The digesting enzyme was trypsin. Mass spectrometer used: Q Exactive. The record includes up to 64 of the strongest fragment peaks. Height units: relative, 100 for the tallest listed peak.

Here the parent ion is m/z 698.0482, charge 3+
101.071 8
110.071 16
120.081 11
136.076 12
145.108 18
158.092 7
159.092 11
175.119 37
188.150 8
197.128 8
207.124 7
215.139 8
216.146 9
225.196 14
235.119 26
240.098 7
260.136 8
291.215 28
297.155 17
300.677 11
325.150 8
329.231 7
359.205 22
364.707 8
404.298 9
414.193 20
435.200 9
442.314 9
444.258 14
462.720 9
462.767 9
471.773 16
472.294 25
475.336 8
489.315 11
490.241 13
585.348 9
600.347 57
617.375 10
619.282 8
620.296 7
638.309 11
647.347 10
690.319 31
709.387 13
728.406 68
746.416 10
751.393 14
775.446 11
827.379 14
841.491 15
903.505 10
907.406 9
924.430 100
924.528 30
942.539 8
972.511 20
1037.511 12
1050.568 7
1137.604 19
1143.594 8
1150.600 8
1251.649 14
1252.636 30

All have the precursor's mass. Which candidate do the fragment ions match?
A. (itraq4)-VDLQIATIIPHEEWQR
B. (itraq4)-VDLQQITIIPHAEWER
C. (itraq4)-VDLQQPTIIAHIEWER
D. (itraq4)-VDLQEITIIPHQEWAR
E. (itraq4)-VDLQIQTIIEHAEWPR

(itraq4)-VDLQQITIIPHAEWER, labeled B.

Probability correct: 99%
Assigned peaks:
101.071 → imm. Q
110.071 → imm. H
145.108 → whole tag
158.092 → y1-17
159.092 → imm. W
175.119 → y1
197.128 → int IT-18
207.124 → int PH-28
215.139 → int IT
235.119 → int PH
359.205 → b2
414.193 → y6(2+)
435.200 → int PHAE
462.720 → y7(2+)
472.294 → b3
490.241 → y3
600.347 → b4
619.282 → y4
690.319 → y5
728.406 → b5
827.379 → y6
841.491 → b6
907.406 → y7-17
924.430 → y7
924.528 → b7-18
942.539 → b7
1037.511 → y8
1150.600 → y9
1251.649 → y10